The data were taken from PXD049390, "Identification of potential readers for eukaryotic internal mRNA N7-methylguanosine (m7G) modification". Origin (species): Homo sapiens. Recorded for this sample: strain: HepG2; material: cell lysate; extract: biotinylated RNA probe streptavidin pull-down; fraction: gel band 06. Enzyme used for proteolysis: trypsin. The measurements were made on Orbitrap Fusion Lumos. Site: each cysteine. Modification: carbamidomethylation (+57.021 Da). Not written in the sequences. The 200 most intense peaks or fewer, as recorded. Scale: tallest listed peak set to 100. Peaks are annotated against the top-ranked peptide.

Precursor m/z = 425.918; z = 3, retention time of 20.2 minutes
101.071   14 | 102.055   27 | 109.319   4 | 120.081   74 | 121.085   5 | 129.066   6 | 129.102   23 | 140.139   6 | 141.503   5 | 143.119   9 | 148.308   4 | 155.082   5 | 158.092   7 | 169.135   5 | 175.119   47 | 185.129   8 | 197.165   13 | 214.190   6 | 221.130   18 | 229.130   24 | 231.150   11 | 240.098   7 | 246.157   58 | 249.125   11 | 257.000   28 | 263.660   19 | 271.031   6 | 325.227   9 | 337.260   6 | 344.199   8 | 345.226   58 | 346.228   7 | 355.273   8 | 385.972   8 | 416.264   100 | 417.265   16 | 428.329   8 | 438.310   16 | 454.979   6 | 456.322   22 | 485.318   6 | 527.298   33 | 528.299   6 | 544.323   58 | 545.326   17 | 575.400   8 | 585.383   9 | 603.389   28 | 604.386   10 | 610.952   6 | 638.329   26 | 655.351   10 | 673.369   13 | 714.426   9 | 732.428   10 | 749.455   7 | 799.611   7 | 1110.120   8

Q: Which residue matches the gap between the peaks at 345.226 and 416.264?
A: A difference of 71.038 is observed; it matches alanine (A), residue mass 71.037.

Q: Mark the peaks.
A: 101.071 (Q immonium); 102.055 (E immonium); 120.081 (F immonium); 121.085 (F immonium 13C); 158.092 (y1-NH3+); 169.135 (b3-H2O++); 175.119 (y1+); 214.190 (a2+); 221.130 (internal TF-CO); 229.130 (y2-NH3+); 246.157 (y2+); 249.125 (internal TF); 337.260 (b3-H2O+); 345.226 (y3+); 346.228 (y3+ 13C); 355.273 (b3+); 416.264 (y4+); 417.265 (y4+ 13C); 438.310 (b4-H2O+); 456.322 (b4+); 527.298 (y5-NH3+); 528.299 (y5-NH3+ 13C); 544.323 (y5+); 545.326 (y5+ 13C); 585.383 (b5-H2O+); 603.389 (b5+); 655.351 (y6-H2O+); 673.369 (y6+); 714.426 (b6-H2O+); 732.428 (b6+)

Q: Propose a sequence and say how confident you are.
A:
* KILTFEQAVAR	0.99

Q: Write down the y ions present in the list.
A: y1, y2, y3, y4, y5 and y6.

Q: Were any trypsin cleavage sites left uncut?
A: n = 1; after K1.